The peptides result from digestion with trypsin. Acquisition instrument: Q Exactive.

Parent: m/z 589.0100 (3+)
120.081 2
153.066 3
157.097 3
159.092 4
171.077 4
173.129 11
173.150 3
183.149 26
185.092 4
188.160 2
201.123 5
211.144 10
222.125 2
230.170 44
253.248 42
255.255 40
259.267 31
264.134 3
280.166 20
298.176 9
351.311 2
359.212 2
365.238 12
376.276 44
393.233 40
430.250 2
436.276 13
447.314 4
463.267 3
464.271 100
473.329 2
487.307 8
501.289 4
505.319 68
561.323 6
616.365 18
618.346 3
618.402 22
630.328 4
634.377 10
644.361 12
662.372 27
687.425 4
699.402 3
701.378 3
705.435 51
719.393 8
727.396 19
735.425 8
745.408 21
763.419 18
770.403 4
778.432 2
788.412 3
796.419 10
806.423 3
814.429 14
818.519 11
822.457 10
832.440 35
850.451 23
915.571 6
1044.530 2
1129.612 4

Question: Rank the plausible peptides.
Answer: (+229.16)-YAPTTSPLSIEK(+229.16)
Probability correct: 99%
Not ruled out: none close

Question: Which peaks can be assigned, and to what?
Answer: 464.271 = b2, 505.319 = y2, 705.435 = y4, 230.170 = whole tag, 376.276 = y1, 393.233 = b1, 832.440 = b6-H2O, 662.372 = b4, 183.149 = internal-PL-CO, 850.451 = b6, 618.402 = y3, 745.408 = b5-H2O, 280.166 = internal-SPL-H2O, 763.419 = b5, 436.276 = a2, 644.361 = b4-H2O, 365.238 = a1, 173.129 = internal-LS-CO, 818.519 = y5, 822.457 = a6, 634.377 = a4, 211.144 = internal-PL, 298.176 = internal-SPL, 487.307 = y2-H2O, 735.425 = a5, 561.323 = b3, 915.571 = y6, 201.123 = internal-LS, 1129.612 = b9-H2O, 185.092 = internal-SP, 687.425 = y4-H2O, 157.097 = internal-SP-CO

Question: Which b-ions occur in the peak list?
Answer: b1, b2, b3, b4, b5 and b6.

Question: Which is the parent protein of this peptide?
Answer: Glutathione peroxidase (KIW84_070882, A0A9D4ZU59, Pisum sativum), residues 217 to 228.

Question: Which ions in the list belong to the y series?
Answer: y1, y2, y3, y4, y5 and y6.